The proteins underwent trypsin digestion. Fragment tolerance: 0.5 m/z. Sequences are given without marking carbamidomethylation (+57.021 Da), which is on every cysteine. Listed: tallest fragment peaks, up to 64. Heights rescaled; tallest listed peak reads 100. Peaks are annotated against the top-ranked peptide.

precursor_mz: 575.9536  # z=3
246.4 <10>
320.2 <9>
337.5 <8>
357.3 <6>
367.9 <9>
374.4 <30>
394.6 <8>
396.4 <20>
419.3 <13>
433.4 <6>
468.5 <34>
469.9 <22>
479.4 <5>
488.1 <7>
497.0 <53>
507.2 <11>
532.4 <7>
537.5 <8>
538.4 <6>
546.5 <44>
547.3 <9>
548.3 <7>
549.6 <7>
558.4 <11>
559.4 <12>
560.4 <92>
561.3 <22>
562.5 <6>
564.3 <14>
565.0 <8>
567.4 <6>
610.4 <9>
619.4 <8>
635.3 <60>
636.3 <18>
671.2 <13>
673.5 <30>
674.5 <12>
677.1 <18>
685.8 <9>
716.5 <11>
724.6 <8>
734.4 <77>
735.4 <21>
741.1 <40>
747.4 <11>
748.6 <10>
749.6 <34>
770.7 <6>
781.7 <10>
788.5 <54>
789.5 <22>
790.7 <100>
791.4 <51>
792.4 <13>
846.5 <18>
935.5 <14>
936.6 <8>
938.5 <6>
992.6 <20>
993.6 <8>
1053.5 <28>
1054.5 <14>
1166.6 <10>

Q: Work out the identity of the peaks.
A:
246.4 y2
337.5 y5++
357.3 y3-NH3
367.9 b7++
374.4 y3
396.4 b8++
468.5 y7++
469.9 b9++
479.4 a4
497.0 y8++
507.2 b4
537.5 y9-H2O++
546.5 y9++
560.4 y4
561.3 y4 isotope
564.3 b5
610.4 y11++
635.3 b6
636.3 b6 isotope
673.5 y5
674.5 y5 isotope
677.1 b12++
724.6 y13++
734.4 b7
735.4 b7 isotope
741.1 b13++
781.7 b14-H2O++ or y14++
788.5 y6
789.5 y6 isotope
790.7 b14++
791.4 b8
792.4 b8 isotope
935.5 y7
936.6 y7 isotope
938.5 b9
992.6 y8
993.6 y8 isotope
1053.5 b10
1054.5 b10 isotope
1166.6 b11

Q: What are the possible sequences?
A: YDDIGAVGFDLWQVK
How sure: 99%

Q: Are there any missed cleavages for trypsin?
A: It has none.

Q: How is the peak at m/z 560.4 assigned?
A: m/z 560.4 is identified as y4, representing the last 4 residues (WQVK), charge 1+.

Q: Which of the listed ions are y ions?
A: y2, y3, y4, y5, y6, y7, y8, y9, y11 and y13.

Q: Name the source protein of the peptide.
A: Calreticulin (A0A8W8KPL5), residues 336 to 350; the same sequence is also encoded elsewhere (other genes: 4).